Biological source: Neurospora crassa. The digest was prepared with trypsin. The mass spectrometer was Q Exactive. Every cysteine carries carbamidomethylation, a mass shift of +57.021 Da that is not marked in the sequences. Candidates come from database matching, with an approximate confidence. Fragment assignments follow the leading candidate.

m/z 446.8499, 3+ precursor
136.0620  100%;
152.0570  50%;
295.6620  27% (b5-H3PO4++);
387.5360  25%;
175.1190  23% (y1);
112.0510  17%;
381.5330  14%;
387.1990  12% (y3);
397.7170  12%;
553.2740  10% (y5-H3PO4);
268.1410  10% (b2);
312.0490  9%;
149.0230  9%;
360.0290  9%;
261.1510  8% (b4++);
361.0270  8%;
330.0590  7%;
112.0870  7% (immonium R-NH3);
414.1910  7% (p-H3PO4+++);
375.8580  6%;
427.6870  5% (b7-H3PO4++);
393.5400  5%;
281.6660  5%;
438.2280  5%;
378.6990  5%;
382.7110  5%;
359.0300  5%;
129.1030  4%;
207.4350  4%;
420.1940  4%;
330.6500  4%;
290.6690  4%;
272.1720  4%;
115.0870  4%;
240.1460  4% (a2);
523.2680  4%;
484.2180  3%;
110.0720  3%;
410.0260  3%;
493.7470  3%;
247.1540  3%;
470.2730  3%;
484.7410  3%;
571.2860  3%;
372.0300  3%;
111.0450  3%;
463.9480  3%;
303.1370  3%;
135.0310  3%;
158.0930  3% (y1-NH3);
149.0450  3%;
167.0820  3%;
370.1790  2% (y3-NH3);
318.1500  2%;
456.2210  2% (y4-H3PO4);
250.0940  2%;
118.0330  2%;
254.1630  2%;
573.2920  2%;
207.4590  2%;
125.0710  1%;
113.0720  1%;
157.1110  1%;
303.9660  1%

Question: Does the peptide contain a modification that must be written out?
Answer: Yes; cyclisation to pyroglutamate on the N-terminus, phosphorylation on S5 and phosphorylation on S7.

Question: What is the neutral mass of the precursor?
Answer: A neutral mass of 1337.528 Da follows from (m/z − 1.00728) × 3.

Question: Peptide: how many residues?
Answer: 10 amino acid residues.

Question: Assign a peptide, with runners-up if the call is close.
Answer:
1. (pyro)-QRPRS(ph)PS(ph)PDR	99%

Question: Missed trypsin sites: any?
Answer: The enzyme failed to cut after R4, giving a count of 1.

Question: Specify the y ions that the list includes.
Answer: y1 and y3.